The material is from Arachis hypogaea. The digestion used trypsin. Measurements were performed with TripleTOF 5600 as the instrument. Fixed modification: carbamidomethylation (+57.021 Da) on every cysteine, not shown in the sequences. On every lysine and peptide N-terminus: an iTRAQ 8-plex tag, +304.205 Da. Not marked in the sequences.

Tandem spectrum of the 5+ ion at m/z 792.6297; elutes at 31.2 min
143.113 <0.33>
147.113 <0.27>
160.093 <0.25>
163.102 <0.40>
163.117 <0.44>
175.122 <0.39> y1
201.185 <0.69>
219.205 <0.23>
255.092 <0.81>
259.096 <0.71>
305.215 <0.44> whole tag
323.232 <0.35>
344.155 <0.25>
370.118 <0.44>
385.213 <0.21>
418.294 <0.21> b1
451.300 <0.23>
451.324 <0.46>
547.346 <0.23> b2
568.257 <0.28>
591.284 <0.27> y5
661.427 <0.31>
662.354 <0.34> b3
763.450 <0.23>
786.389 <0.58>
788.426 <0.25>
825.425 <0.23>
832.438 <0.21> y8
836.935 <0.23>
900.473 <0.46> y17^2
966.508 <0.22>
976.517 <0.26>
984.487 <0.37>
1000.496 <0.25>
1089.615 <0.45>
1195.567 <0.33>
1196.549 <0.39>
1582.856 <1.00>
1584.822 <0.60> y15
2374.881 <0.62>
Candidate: LEDEKPDRIENVLQSSLIDRPAGAISSQNR
Probability: 90%
Modifications: only the fixed ones
Chemical formula: C154[13C]14H284N50[15N]2O57
Monoisotopic mass: 3958.1333 Da
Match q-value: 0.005